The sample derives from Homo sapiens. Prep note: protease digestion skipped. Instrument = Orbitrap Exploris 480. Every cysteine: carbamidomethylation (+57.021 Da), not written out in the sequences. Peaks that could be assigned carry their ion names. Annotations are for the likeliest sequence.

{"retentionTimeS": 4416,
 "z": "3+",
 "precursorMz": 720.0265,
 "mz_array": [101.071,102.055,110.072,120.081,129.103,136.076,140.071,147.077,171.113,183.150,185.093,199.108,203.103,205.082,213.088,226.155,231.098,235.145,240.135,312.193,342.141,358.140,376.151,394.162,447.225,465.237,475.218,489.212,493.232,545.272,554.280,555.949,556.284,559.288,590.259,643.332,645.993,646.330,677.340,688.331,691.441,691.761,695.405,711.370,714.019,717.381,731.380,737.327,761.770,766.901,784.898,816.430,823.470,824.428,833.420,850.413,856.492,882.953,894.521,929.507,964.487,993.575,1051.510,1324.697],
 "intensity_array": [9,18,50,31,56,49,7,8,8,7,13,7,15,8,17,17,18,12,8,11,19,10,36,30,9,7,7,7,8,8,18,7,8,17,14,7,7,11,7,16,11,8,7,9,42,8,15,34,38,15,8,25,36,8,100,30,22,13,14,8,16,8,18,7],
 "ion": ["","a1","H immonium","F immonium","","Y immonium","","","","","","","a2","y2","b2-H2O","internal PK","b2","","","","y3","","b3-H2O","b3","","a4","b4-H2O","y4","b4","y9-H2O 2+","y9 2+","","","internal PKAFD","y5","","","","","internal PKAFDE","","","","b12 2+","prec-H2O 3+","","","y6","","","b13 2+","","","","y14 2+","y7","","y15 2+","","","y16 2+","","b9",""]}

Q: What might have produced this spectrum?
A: ETYVPKAFDEKLFTFHAD - confident, 99%

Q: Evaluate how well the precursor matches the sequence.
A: The error is +7.3 ppm relative to the theoretical m/z of 720.0212.

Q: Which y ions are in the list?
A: y2, y3, y4, y5, y6, y7, y9, y14, y15 and y16.

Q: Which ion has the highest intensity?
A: m/z 833.420: y14 2+, the last 14 residues (PKAFDEKLFTFHAD), charge 2+.